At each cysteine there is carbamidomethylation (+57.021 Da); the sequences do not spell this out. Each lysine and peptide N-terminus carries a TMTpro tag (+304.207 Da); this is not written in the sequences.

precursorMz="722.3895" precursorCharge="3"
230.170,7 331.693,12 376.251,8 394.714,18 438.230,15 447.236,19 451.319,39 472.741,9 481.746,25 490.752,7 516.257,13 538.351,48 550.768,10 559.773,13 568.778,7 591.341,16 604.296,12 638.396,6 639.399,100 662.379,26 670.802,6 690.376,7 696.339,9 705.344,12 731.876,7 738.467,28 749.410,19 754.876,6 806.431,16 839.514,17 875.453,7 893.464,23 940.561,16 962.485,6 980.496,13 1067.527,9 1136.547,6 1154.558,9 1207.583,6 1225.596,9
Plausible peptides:
  ASQASGSSSSATTVTSK: 0.99
Modified residues: only the fixed ones
Chemical formula: C76[13C]14H155N21[15N]4O35
Calculated monoisotopic mass: 2164.1469 Da
Precursor error: -0.1 ppm
Bond coverage: 15 of 16
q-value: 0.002
Protein: Lysine-specific demethylase 3B (KDM3B, Q7LBC6)
Position in protein: 653-669
Fragment annotation: 376.251: b1 | 451.319: y1 | 538.351: y2 | 591.341: b3 | 639.399: y3 | 662.379: b4 | 738.467: y4 | 749.410: b5 | 806.431: b6 | 839.514: y5 | 875.453: b7-H2O | 893.464: b7 | 940.561: y6 | 962.485: b8-H2O | 980.496: b8 | 1067.527: b9 | 1136.547: b10-H2O | 1154.558: b10 | 1207.583: b11-H2O | 1225.596: b11

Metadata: This sample is of Homo sapiens origin. Conditions of this sample: strain: GSC456; material: glioblastoma stem cells; health: glioblastoma; fraction: 04. enzyme=trypsin. The measurements used Orbitrap Fusion Lumos as the mass spectrometer and HCD for fragmentation.